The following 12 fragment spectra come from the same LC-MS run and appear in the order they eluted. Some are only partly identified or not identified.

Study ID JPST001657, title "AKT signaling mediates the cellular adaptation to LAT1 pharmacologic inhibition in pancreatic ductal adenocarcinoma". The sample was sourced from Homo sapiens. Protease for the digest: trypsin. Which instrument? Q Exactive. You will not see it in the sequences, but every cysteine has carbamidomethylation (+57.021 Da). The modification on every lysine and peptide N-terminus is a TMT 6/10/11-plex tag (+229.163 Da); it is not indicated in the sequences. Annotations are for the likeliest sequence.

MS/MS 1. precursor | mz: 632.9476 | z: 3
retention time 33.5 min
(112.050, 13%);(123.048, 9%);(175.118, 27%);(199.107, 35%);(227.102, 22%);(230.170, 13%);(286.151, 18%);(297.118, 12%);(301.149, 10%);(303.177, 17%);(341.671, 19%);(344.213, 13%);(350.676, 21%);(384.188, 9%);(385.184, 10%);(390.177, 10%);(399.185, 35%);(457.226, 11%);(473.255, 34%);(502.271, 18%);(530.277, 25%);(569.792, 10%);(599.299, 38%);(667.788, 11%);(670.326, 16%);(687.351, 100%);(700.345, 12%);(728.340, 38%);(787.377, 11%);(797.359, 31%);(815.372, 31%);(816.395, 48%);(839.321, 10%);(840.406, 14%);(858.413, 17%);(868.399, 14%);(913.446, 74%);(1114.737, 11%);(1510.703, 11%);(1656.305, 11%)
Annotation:
- 175.118: y1
- 199.107: int PE-CO
- 227.102: int PE
- 230.170: whole tag
- 286.151: y2-NH3
- 303.177: y2
- 344.213: b1
- 385.184: int GQAQ
- 457.226: y8 2+
- 473.255: b2
- 502.271: y4
- 530.277: b3
- 599.299: b4-H3PO4
- 670.326: y6-NH3
- 687.351: y6
- 728.340: b5-H3PO4
- 815.372: b6-H3PO4
- 816.395: y7
- 913.446: y8
Hits:
  NEGS[+79.9663]ESAPEGQAQQR: very likely
  NEGSES[+79.9663]APEGQAQQR: long shot
Formula: C69[13C]4H119N23[15N]O33P; Intensity explained: 66%; From protein: Y-box-binding protein 1 (YBX1, P67809); Taxon: Homo sapiens

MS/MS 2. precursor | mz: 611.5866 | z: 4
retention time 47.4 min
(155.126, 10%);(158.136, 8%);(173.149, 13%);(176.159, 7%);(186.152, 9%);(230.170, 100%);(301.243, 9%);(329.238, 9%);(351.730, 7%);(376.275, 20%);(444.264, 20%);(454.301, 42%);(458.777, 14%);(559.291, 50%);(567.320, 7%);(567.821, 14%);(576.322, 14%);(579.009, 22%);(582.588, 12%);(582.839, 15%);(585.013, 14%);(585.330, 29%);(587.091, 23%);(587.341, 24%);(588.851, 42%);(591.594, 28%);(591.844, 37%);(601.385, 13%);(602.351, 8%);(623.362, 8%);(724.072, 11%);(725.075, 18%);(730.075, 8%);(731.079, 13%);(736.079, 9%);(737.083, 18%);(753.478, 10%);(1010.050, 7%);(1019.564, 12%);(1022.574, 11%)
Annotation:
- 230.170: whole tag
- 301.243: a1
- 329.238: b1
- 376.275: y1
- 444.264: b2
- 454.301: y4 2+
- 458.777: b4 2+
- 559.291: b3
- 585.330: b7-H3PO4 2+
- 587.091: p-H3PO4 4+
- 587.341: p-H3PO4 4+ iso1
- 588.851: y7 2+
- 623.362: y8-H3PO4 2+
Hits:
  VDDKPSS[+79.9663]PGDSSKK: very likely
Formula: C91[13C]16H180N21[15N]4O36P; Intensity explained: 53%; From protein: Chromobox protein homolog 8 (CBX8, Q9HC52); Taxon: Homo sapiens

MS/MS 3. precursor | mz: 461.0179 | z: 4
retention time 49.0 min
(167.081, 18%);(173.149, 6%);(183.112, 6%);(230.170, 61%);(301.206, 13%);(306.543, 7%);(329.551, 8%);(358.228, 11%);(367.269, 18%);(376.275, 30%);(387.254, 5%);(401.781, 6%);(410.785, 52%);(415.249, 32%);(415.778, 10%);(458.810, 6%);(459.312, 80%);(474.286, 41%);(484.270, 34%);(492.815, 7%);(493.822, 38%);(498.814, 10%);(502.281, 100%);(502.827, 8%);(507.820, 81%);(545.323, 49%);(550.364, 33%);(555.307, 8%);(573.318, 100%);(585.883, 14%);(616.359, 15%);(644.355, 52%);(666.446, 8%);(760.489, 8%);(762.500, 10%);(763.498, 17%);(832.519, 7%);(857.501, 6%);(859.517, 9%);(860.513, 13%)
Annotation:
- 230.170: whole tag
- 301.206: b1
- 306.543: y4 3+
- 358.228: b2
- 367.269: y2 2+
- 376.275: y1
- 387.254: a3
- 401.781: y3-H2O 2+
- 410.785: y3 2+
- 415.249: b3
- 459.312: y4 2+
- 474.286: a4
- 484.270: b4-H2O
- 493.822: y5-H3PO4 2+
- 502.281: b4
- 545.323: a5
- 550.364: y6-H3PO4 2+
- 555.307: b5-H2O
- 573.318: b5
- 585.883: y7-H3PO4 2+
- 616.359: a6
- 644.355: b6
Hits:
  AGGSAALS[+79.9663]PSKK: very likely
Formula: C69[13C]12H141N17[15N]3O25P; Intensity explained: 77%; From protein: Histone H1.10 (H1-10, Q92522); Taxon: Homo sapiens

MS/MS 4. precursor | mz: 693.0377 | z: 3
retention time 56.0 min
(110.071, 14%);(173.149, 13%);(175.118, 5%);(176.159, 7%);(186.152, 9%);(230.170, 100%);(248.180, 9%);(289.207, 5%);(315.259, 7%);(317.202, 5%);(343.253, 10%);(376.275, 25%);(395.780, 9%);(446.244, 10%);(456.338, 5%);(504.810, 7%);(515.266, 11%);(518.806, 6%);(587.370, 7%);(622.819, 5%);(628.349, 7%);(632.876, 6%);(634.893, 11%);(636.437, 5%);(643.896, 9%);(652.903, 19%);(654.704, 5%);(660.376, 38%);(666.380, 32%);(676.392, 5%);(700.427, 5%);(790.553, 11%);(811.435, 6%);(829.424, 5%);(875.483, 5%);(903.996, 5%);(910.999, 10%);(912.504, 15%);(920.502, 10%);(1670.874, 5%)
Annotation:
- 230.170: whole tag
- 289.207: a1
- 317.202: b1
- 376.275: y1
- 395.780: y3 2+
- 446.244: b2
- 515.266: b3-H3PO4
- 628.349: b4-H3PO4
- 632.876: y7 2+
- 660.376: p-H3PO4 3+
- 676.392: y8 2+
- 790.553: y3
- 829.424: b6-H3PO4
Hits:
  SES[+79.9663]LSNCSIGKK: very likely
Formula: C76[13C]12H153N19[15N]3O30PS; Intensity explained: 49%; From protein: Ankyrin repeat and SAM domain-containing protein 1A (ANKS1A, Q92625); Taxon: Homo sapiens

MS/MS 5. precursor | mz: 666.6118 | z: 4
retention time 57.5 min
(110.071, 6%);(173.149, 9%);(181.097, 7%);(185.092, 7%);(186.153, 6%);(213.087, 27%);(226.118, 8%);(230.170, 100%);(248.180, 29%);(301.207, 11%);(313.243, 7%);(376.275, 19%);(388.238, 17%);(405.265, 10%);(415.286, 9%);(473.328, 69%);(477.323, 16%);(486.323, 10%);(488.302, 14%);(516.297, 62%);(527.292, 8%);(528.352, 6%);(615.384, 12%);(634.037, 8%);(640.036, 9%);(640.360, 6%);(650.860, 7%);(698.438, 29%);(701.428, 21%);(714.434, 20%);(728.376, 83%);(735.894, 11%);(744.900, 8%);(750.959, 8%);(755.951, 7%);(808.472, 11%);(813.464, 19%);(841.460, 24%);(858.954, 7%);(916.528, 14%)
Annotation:
- 185.092: int PD-CO
- 213.087: int PD
- 226.118: int QP
- 230.170: whole tag
- 301.207: b1
- 376.275: y1
- 388.238: b2
- 473.328: y2
- 488.302: a3
- 516.297: b3
- 528.352: y5 2+
- 615.384: y7 2+
- 698.438: y4
- 714.434: y9 2+
- 728.376: b5
- 755.951: y10-H3PO4 2+
- 813.464: y11-H3PO4 2+
- 841.460: b6
Hits:
  ASQPDLVDT[+79.9663]PTSSKPQPK: near certain
Formula: C105[13C]12H195N25[15N]3O39P; Intensity explained: 70%; From protein: Proliferation marker protein Ki-67 (MKI67, P46013); Taxon: Homo sapiens

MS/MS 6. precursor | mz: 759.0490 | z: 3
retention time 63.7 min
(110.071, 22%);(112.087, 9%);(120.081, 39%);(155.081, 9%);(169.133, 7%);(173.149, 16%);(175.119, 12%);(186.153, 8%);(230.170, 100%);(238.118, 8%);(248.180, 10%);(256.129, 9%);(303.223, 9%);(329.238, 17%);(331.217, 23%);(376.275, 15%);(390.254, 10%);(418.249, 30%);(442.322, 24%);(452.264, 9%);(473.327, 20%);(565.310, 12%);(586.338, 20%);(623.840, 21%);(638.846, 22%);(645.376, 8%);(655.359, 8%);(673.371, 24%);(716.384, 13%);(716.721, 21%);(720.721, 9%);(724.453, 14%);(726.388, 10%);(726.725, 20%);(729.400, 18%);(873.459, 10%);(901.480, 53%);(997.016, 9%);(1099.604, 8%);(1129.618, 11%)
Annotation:
- 112.087: imm. R-NH3
- 120.081: imm. F
- 175.119: y1
- 230.170: whole tag
- 238.118: int SPA-H2O
- 256.129: int SPA
- 303.223: a1
- 331.217: b1
- 390.254: a2
- 418.249: b2
- 452.264: y6-H3PO4 2+
- 565.310: y8-H3PO4 2+
- 586.338: b4
- 638.846: y9-H3PO4 2+
- 645.376: a5
- 655.359: b5-H2O
- 673.371: b5
- 726.388: p-H3PO4 3+
- 726.725: p-H3PO4 3+ iso1
- 901.480: b7
- 1129.618: y8-H3PO4
Hits:
  TSPASLDFPES[+79.9663]QKSSR: toss-up
  TSPASLDFPESQKSS[+79.9663]R: long shot
  TSPASLDFPESQKS[+79.9663]SR: long shot
From protein: Chromosome alignment-maintaining phosphoprotein 1 (CHAMP1, Q96JM3); Taxon: Homo sapiens

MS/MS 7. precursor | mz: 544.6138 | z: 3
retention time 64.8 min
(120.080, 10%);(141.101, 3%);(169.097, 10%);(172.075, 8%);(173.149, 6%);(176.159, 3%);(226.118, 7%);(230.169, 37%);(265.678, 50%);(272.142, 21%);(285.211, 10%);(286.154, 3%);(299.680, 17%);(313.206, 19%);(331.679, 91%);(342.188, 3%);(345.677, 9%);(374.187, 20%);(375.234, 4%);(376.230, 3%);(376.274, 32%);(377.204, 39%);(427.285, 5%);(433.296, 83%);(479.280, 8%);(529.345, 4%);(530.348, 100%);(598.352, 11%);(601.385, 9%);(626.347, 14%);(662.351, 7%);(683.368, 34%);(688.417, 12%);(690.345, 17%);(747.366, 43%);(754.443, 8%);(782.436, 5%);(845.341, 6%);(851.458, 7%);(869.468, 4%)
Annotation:
- 120.080: imm. F
- 141.101: int AP-CO
- 169.097: int AP
- 226.118: int APG
- 230.169: whole tag
- 265.678: y3 2+
- 376.274: y1
- 377.204: b1
- 433.296: y2
- 530.348: y3
- 601.385: y4
- 688.417: y5
- 690.345: b4-H3PO4
- 747.366: b5-H3PO4
- 845.341: b5
Hits:
  M[+15.9949]PS[+79.9663]FGVSAPGK: near certain
Formula: C64[13C]8H117N14[15N]2O22PS; Intensity explained: 59%; From protein: Protein AHNAK2 (AHNAK2, Q8IVF2); Taxon: Homo sapiens

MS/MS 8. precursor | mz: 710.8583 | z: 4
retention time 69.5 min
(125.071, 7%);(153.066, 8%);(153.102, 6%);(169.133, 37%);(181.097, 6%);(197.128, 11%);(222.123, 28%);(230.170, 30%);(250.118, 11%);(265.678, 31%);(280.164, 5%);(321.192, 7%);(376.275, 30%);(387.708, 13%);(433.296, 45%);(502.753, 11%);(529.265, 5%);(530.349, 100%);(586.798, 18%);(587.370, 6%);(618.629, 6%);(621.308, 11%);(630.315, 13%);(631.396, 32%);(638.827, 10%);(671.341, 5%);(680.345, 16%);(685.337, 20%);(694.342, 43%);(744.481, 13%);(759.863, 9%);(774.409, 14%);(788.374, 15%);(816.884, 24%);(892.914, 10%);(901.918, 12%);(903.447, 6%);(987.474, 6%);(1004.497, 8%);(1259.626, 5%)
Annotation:
- 169.133: int PV-CO
- 197.128: int PV
- 230.170: whole tag
- 265.678: y3 2+
- 321.192: b3-H2O 2+
- 376.275: y1
- 387.708: b4 2+
- 433.296: y2
- 502.753: b6 2+
- 530.349: y3
- 586.798: b8 2+
- 621.308: b9-H2O 2+
- 630.315: b9 2+
- 631.396: y4
- 685.337: b10-H2O 2+
- 694.342: b10 2+
- 744.481: y5
- 759.863: b11 2+
- 774.409: b4
- 788.374: b12 2+
- 816.884: b13 2+
- 901.918: b15-H3PO4 2+
- 903.447: b5
- 987.474: b6-NH3
- 1004.497: b6
- 1259.626: b9
Hits:
  SRWDETPASQMGGST[+79.9663]PVLTPGK: likely
  SRWDETPASQMGGS[+79.9663]TPVLTPGK: long shot
From protein: Splicing factor 3B subunit 1 (SF3B1, O75533); Taxon: Homo sapiens

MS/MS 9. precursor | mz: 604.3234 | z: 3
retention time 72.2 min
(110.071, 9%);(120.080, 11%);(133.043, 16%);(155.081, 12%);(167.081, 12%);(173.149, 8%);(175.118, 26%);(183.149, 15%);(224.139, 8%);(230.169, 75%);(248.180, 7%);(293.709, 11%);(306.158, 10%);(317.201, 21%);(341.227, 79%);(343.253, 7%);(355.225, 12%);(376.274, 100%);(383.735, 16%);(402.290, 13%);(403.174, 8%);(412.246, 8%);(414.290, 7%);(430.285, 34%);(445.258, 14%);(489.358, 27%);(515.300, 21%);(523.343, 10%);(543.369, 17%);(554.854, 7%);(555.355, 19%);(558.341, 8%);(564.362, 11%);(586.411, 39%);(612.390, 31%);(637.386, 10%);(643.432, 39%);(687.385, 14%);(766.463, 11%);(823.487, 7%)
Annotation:
- 133.043: imm. C(cam)
- 155.081: int PG
- 230.169: whole tag
- 293.709: y3 2+
- 317.201: b1
- 376.274: y1
- 402.290: a2
- 430.285: b2
- 489.358: y2
- 543.369: b3
- 586.411: y3
- 612.390: b4-H3PO4
- 643.432: y4
- 766.463: b6-H3PO4
- 823.487: b7-H3PO4
Hits:
  SILS[+79.9663]PGGSCGPIK: near certain
Formula: C70[13C]8H134N17[15N]2O25PS; Intensity explained: 56%; From protein: General transcription factor II-I (GTF2I, P78347); Taxon: Homo sapiens

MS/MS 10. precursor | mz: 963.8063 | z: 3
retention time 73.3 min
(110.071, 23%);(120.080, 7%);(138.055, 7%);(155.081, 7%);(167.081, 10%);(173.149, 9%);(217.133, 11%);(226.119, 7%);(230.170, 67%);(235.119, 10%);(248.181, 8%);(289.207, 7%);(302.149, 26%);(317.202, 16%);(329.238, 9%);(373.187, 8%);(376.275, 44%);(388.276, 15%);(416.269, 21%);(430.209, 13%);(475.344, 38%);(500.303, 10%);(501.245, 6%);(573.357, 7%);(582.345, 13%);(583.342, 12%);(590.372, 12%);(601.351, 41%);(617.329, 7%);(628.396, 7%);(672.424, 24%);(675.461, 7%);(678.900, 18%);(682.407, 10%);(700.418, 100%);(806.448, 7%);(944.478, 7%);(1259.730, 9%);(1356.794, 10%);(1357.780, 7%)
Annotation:
- 120.080: imm. F
- 230.170: whole tag
- 302.149: int PFG
- 329.238: b1
- 373.187: int PFGA
- 376.275: y1
- 430.209: int PFGAG
- 475.344: y2
- 500.303: b3
- 501.245: int PFGAGA
- 573.357: a4
- 583.342: b4-H2O
- 590.372: y3
- 601.351: b4
- 672.424: a5
- 682.407: b5-H2O
- 700.418: b5
- 806.448: y5
Hits:
  VGNTVPFGAGAAVGGGGGSS[+79.9663]SSSEDVK: long shot
  VGNTVPFGAGAAVGGGGGSSSS[+79.9663]SEDVK: long shot
  VGNTVPFGAGAAVGGGGGSSS[+79.9663]SSEDVK: long shot
  VGNTVPFGAGAAVGGGGGS[+79.9663]SSSSEDVK: long shot
From protein: Insulin receptor substrate 1 (IRS1, P35568); Taxon: Homo sapiens

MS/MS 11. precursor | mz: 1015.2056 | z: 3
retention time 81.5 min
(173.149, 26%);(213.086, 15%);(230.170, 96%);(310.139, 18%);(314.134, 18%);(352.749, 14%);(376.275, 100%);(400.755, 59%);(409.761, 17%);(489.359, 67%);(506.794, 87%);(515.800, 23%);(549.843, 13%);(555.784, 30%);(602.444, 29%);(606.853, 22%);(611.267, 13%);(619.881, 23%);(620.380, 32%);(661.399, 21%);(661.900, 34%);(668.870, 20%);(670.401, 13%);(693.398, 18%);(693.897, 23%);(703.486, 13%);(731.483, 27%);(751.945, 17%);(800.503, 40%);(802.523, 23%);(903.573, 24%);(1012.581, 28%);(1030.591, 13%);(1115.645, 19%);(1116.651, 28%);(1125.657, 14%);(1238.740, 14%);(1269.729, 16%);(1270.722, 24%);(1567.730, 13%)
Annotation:
- 213.086: int PD
- 230.170: whole tag
- 310.139: int PPD
- 314.134: int PDT
- 376.275: y1
- 400.755: b4-H3PO4 2+
- 489.359: y2
- 506.794: b6-H3PO4 2+
- 555.784: b6 2+
- 602.444: y3
- 606.853: y9 2+
- 611.267: int PPDTAE
- 619.881: b8-H3PO4 2+
- 620.380: b8-H3PO4 2+ iso1
- 668.870: b8 2+
- 693.398: b9-H3PO4 2+
- 693.897: b9-H3PO4 2+ iso1
- 703.486: a3
- 731.483: b3
- 800.503: b4-H3PO4
- 802.523: y5
- 903.573: y6
- 1012.581: b6-H3PO4
- 1115.645: y8
- 1125.657: b7-H3PO4
- 1238.740: b8-H3PO4
- 1269.729: y10
- 1270.722: y10 iso1
Hits:
  GSKS[+79.9663]PDLLM[+15.9949]YQGPPDTAEIIK: very likely
Formula: C124[13C]12H223N27[15N]3O43PS; Intensity explained: 80%; From protein: Alpha-ketoglutarate dehydrogenase component 4 (KGD4, P82909); Taxon: Homo sapiens

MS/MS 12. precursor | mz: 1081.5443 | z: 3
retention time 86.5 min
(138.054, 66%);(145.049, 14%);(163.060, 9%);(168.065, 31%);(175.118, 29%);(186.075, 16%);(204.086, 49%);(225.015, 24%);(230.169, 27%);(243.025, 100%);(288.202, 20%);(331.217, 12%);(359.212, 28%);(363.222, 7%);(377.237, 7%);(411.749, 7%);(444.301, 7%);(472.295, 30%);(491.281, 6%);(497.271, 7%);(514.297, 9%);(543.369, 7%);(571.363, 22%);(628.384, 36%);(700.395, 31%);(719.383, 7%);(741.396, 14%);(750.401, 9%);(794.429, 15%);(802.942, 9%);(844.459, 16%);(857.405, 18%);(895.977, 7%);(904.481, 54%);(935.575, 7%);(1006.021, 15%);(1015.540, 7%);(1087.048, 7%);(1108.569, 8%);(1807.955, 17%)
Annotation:
- 175.118: y1
- 230.169: whole tag
- 331.217: a1
- 359.212: b1
- 444.301: a2
- 472.295: b2
- 543.369: a3
- 571.363: b3
- 628.384: b4
- 741.396: y11-H3PO4 2+
- 857.405: y7
- 935.575: b7
Hits:
  ELVGPPLAETVFT[+79.9663]PKTS[+79.9663]PENVQDR: toss-up
  ELVGPPLAET[+79.9663]VFTPKTS[+79.9663]PENVQDR: long shot
  ELVGPPLAETVFT[+79.9663]PKT[+79.9663]SPENVQDR: long shot
  ELVGPPLAET[+79.9663]VFT[+79.9663]PKTSPENVQDR: long shot
From protein: E3 SUMO-protein ligase RanBP2 (RANBP2, P49792); Taxon: Homo sapiens